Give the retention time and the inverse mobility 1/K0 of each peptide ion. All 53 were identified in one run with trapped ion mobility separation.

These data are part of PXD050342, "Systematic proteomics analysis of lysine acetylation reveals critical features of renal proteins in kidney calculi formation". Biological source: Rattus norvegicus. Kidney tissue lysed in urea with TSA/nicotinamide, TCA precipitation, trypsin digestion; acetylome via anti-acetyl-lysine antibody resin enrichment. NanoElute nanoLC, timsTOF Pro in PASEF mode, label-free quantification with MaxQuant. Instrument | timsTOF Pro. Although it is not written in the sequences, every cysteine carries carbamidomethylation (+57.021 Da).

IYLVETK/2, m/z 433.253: 31.3 min, 1/K0 0.840
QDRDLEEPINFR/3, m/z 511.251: 36.9 min, 1/K0 0.830
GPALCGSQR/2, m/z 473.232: 8.8 min, 1/K0 0.834
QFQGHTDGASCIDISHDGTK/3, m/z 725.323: 19.1 min, 1/K0 0.963
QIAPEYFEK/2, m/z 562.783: 35.4 min, 1/K0 0.946
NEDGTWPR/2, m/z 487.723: 16.2 min, 1/K0 0.826
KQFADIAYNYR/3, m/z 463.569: 32.9 min, 1/K0 0.775
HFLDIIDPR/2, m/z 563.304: 55.8 min, 1/K0 0.949
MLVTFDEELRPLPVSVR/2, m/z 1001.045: 75.2 min, 1/K0 1.268
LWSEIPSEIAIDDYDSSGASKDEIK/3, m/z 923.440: 70.1 min, 1/K0 1.054
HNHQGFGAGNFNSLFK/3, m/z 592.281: 45.1 min, 1/K0 0.829
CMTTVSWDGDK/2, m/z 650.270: 32.4 min, 1/K0 0.951
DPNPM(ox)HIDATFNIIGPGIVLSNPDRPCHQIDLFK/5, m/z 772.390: 78.7 min, 1/K0 1.028
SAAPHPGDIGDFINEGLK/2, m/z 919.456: 59.0 min, 1/K0 1.131
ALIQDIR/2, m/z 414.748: 31.0 min, 1/K0 0.799
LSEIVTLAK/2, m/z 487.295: 41.0 min, 1/K0 0.857
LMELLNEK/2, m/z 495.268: 43.1 min, 1/K0 0.851
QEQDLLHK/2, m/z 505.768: 11.0 min, 1/K0 0.863
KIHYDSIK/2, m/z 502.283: 8.4 min, 1/K0 0.888
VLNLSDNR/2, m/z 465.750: 17.9 min, 1/K0 0.838
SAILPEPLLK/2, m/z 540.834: 60.1 min, 1/K0 0.893
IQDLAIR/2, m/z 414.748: 27.0 min, 1/K0 0.792
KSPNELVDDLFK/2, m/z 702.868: 60.0 min, 1/K0 1.046
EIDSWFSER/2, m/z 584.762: 51.6 min, 1/K0 0.915
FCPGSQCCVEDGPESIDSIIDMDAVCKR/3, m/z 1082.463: 72.6 min, 1/K0 1.196
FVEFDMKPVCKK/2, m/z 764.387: 33.3 min, 1/K0 1.082
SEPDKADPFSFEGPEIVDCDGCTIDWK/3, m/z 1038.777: 75.5 min, 1/K0 1.034
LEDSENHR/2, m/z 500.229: 5.8 min, 1/K0 0.814
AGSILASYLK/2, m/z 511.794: 55.2 min, 1/K0 0.898
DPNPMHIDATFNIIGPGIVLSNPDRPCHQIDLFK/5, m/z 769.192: 79.4 min, 1/K0 1.041
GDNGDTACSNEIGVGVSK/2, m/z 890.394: 22.5 min, 1/K0 1.113
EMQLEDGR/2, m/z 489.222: 14.5 min, 1/K0 0.842
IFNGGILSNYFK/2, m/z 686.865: 77.5 min, 1/K0 1.025
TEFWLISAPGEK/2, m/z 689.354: 71.8 min, 1/K0 0.987
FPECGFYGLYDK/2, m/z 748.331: 61.0 min, 1/K0 1.044
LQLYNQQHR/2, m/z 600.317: 14.5 min, 1/K0 0.958
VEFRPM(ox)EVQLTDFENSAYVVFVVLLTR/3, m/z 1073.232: 89.6 min, 1/K0 1.142
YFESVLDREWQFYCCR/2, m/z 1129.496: 72.8 min, 1/K0 1.275
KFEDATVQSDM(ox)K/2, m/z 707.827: 9.5 min, 1/K0 1.000
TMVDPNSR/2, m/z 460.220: 10.0 min, 1/K0 0.825
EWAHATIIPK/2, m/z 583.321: 33.1 min, 1/K0 0.960
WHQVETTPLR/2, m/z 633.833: 21.8 min, 1/K0 0.951
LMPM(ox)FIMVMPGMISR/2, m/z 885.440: 83.0 min, 1/K0 1.125
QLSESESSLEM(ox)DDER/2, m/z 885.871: 19.9 min, 1/K0 1.097
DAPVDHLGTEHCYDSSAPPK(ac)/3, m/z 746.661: 28.0 min, 1/K0 0.938
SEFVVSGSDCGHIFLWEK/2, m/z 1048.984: 67.7 min, 1/K0 1.261
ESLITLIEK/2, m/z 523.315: 65.1 min, 1/K0 0.870
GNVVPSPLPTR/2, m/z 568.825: 36.2 min, 1/K0 0.900
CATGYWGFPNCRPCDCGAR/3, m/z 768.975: 43.3 min, 1/K0 0.907
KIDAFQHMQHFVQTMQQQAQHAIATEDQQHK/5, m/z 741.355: 71.1 min, 1/K0 0.987
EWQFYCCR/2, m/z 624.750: 43.7 min, 1/K0 0.923
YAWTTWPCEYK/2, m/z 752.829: 60.2 min, 1/K0 1.040
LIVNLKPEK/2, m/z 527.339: 29.9 min, 1/K0 0.904